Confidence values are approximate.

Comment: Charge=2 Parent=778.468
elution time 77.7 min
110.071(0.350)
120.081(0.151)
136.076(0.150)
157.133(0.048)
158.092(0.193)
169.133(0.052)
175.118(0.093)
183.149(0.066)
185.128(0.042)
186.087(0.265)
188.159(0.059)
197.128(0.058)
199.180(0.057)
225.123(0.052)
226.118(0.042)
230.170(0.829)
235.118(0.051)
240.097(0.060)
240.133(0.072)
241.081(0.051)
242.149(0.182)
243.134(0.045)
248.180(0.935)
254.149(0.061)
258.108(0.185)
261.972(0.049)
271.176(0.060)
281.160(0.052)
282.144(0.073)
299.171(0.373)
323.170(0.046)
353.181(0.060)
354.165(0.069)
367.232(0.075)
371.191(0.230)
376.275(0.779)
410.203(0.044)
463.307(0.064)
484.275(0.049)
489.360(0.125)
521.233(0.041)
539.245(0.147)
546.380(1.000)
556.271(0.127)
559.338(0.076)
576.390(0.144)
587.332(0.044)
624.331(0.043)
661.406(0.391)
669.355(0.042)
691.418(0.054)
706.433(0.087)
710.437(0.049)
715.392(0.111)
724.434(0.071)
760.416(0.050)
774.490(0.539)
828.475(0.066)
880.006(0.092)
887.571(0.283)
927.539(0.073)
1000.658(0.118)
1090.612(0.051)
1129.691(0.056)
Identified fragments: 376.275 (y1), 489.360 (y2), 546.380 (y3), 661.406 (y4), 774.490 (y5), 887.571 (y6), 1000.658 (y7), 1129.691 (y8), 186.087 (b2), 299.171 (b3), 556.271 (b5), 669.355 (b6), 281.160 (b3-H2O), 282.144 (b3-NH3), 410.203 (b4-NH3), 539.245 (b5-NH3), 158.092 (a2), 271.176 (a3), 157.133 (internal AL-CO), 185.128 (internal AL), 225.123 (internal EL-H2O), 240.097 (internal QE-H2O), 242.149 (internal LQ), 243.134 (internal EL), 258.108 (internal QE), 353.181 (internal LQE-H2O), 371.191 (internal LQE), 484.275 (internal LQEL), 230.170 (intact tag)
Top hit: NALQELIIDGIK(+229.16) (99%)
Intensity explained: 64% | Backbone bonds with an ion: 10 of 11 | Neutral mass: 1554.921 Da | Stretches of unproven order: N1-A2

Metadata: Proteolysis: trypsin.